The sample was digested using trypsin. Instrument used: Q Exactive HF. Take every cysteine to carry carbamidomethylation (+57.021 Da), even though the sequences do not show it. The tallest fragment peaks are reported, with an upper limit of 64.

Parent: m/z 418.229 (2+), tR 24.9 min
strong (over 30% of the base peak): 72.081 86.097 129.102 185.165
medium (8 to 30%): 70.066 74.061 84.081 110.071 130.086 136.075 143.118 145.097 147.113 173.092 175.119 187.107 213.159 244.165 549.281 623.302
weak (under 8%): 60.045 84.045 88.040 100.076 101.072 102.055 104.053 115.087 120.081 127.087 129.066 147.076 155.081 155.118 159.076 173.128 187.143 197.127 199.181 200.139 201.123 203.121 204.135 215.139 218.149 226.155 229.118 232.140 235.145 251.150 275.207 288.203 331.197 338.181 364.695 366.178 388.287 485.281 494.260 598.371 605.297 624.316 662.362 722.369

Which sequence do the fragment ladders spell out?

Precursor m/z 418.229 at 2+ works out to 834.443 Da neutral mass.

y series, C-terminal end first, starting from the mass of water plus a proton (19.018):
y1 147.113: +128.095 = K
y2 244.165: +97.052 = P
y3 331.197: +87.032 = S
y4 494.260: +163.063 = Y
y5 623.302: +129.042 = E
y6 722.369: +99.067 = V
Subtracting the last y ion from MH+: 113.08 = L/I

The peptide comes out as LVEYSPK, calculated mass 834.449 Da. The masses do not tell L from I, so that choice is not read from the ladders.

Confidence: probable
Fragment matches: 60.045 Imm-S, 70.066 Imm-P, 72.081 Imm-V, 84.045 Imm-E-H2O, 84.081 Imm-K-NH3, 86.097 Imm-L/I, 102.055 Imm-E, 129.102 y(1)-H2O+, 130.086 y(1)-NH3+, 136.075 Imm-Y, 147.113 y(1)+, 185.165 a(2)+, 201.123 internal VE-CO, 213.159 b(2)+, 226.155 y(2)-H2O+, 229.118 internal VE, 244.165 y(2)+, 331.197 y(3)+, 494.260 y(4)+, 605.297 y(5)-H2O+, 623.302 y(5)+, 722.369 y(6)+